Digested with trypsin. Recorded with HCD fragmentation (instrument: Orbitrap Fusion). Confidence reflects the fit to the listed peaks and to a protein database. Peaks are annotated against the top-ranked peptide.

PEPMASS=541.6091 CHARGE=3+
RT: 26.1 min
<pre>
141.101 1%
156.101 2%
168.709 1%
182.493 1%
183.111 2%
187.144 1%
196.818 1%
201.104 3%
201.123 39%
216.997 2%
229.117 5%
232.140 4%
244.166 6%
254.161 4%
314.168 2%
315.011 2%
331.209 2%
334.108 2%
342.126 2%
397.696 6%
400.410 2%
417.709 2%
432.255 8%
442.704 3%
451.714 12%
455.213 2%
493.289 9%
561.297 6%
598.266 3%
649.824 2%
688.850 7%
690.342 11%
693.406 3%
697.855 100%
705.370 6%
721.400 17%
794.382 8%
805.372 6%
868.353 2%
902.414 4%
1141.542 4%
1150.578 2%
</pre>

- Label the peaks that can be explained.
  y2 232.140; y3 331.209; y4 432.255; y5 561.297; y6 690.342; y7 805.372; y8 902.414; y8++ 451.714; y11 1141.542; y13++ 697.855; b2 229.117; b7 721.400; y8-H2O++ 442.704; y13-H2O++ 688.850; a2 201.123; a7 693.406; internal-PR 254.161; internal-PRPAA 493.289

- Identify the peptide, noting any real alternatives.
  DIPRPAAPDEETVGR
Reliability: 0.99